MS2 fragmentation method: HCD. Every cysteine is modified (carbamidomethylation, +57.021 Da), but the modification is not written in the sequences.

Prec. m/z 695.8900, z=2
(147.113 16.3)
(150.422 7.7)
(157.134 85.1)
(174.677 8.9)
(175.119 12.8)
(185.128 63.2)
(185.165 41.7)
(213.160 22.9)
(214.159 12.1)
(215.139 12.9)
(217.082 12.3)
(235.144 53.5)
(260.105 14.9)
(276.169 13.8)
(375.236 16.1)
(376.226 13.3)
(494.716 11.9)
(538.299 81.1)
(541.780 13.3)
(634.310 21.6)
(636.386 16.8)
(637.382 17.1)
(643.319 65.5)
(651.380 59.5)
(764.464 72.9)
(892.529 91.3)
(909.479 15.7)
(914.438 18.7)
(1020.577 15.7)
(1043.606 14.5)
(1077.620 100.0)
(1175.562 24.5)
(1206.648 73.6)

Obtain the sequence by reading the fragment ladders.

With m/z 695.8900 and charge 2+, the precursor has a neutral mass of 1389.765 Da.

y series, read from the C-terminus, beginning at water plus a proton (19.018):
y1 175.119: +156.101 = R
y2 276.169: +101.050 = T
y3 375.236: +99.067 = V
y4 538.299: +163.063 = Y
y5 651.380: +113.081 = L/I
y6 764.464: +113.084 = L/I
y7 892.529: +128.065 = Q
y8 1020.577: +128.048 = Q
y ion 1206.648: +186.071 = a gap consistent with W, or A + D, or E + G
Interval from the last y ion to the full peptide (MH+): 184.12 = a gap consistent with A + L/I

Combined: [gap 184.12][gap 186.071]QQLLYVTR. These steps give only the mass of each gap. Read L as L or I.

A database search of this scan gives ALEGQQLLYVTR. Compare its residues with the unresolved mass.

Gap 184.12 -> AL (184.121)
Gap 186.071 -> EG (186.064)
The peptide's calculated mass is 1389.762 Da.

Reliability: 0.99
Assigned peaks: y9 1077.620 | y7 892.529 | a2 157.134 | y4 538.299 | y10 1206.648 | y6 764.464 | b2 185.128 | y5 651.380 | y3 375.236 | y8 1020.577 | y2 276.169 | LYV internal 376.226 | y1 175.119